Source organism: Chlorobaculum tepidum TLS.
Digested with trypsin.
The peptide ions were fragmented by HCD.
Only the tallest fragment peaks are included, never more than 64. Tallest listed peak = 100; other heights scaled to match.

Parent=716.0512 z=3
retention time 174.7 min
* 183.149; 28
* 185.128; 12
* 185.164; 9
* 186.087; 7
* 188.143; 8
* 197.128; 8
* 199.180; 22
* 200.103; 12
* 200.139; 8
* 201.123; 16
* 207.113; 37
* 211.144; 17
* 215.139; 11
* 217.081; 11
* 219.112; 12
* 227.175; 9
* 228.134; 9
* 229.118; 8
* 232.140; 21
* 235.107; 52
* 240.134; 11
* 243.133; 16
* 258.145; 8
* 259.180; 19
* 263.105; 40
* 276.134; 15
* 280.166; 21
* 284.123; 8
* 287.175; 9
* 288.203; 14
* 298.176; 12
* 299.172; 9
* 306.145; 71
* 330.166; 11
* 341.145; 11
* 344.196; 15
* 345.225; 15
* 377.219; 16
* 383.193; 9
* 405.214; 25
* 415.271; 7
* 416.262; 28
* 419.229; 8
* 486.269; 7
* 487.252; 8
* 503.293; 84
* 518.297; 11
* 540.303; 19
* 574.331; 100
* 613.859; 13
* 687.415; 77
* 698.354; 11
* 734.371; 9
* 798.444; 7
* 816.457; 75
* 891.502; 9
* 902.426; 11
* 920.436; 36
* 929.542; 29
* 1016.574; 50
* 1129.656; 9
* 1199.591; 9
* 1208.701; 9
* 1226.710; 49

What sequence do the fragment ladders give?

The neutral mass is 2145.132 Da for the 3+ precursor at m/z 716.0512.

y series read C-terminus first; origin at water plus a proton (19.018):
y2 232.140: +213.122 = maybe G + R, or N + V; order not shown
y3 345.225: +113.085 = L/I
y4 416.262: +71.037 = A
y5 503.293: +87.031 = S
y6 574.331: +71.038 = A
y7 687.415: +113.084 = L/I
y8 816.457: +129.042 = E
y9 929.542: +113.085 = L/I
y10 1016.574: +87.032 = S
y11 1129.656: +113.082 = L/I
y12 1226.710: +97.054 = P
From the last y ion up to MH+: 919.43 = residues left unassigned

b fragments, read from the N-terminus, starting with one proton (1.007):
b2 235.107: +234.100 = maybe A + Y, or F + S, or H + P; order not shown
b3 306.145: +71.038 = A
b4 405.214: +99.069 = V
b5 518.297: +113.083 = L/I
b7 734.371: +216.074 = maybe C + L/I, or D + T, or E + S; order not shown
b? 920.436: +186.065 = maybe W, or A + D, or E + G; order not shown

Together the steps give [gap 234.100]AVL[gap 216.074][gap 186.065]PLSLELASAL[gap 213.122], with each open stretch written as its mass. Any L could be I.

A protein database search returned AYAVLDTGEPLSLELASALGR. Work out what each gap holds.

AY weighs 234.100, for the gap of 234.100.
DT weighs 216.075, for the gap of 216.074.
GE weighs 186.064, for the gap of 186.065.
GR weighs 213.123, for the gap of 213.122.
Peptide mass: 2145.132 Da (calculated).

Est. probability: 0.99
Peaks accounted for: 574.331 -> y6 | 503.293 -> y5 | 687.415 -> y7 | 816.457 -> y8 | 306.145 -> b3 | 235.107 -> b2 | 1016.574 -> y10 | 1226.710 -> y12 | 207.113 -> a2 | 920.436 -> b9 | 929.542 -> y9 | 183.149 -> internal PL-CO | 416.262 -> y4 | 405.214 -> b4 | 232.140 -> y2 | 280.166 -> internal PLS-H2O | 540.303 -> internal PLSLE | 211.144 -> internal PL | 377.219 -> a4 | 201.123 -> internal LS | 243.133 -> internal LE | 345.225 -> y3 | 613.859 -> y12 2+ | 185.128 -> internal LA | 298.176 -> internal PLS | 217.081 -> internal DT | 518.297 -> b5 | 215.139 -> internal LE-CO | 902.426 -> b9-H2O | 330.166 -> internal LDT | 734.371 -> b7 | 1199.591 -> b12-H2O | 1129.656 -> y11 | 1208.701 -> y12-H2O | 229.118 -> internal LD | 284.123 -> internal GEP | 798.444 -> y8-H2O | 486.269 -> y5-NH3